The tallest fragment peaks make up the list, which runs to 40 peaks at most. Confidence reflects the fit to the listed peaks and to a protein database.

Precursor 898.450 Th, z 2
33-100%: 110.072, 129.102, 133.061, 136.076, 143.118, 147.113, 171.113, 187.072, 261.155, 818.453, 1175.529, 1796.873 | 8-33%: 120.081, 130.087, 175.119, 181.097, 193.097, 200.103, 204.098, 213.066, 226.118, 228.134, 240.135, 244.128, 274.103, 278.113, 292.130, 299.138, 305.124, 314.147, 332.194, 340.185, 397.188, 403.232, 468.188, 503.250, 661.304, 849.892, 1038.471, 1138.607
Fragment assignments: y1+ +N = 133.061; y2+ +A = 204.098; b2+ +AV = 171.113; b3+ +G = 228.134; b11+ = 1138.607; y2-NH3+ = 187.072; y3-H2O+ = 314.147; a2+ = 143.118; internal GES = 274.103; internal PLE = 340.185; internal PLEY = 503.250; imm. Y = 136.076
Putative IDs:
  AVGESVQKPLEYYQAN | medium, 65%

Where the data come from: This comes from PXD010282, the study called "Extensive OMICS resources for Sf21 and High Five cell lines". Species listed for the study: Spodoptera frugiperda and Trichoplusia ni. Conditions of this sample: strain: Sf21; material: cells; extract: tryptic peptides, high pH reversed-phase prefractionated; method: MaxQuant Andromeda peak list, HCD FTMS. For digestion, trypsin was used. Fragments with a clear isotope pattern were recalculated as singly charged ions.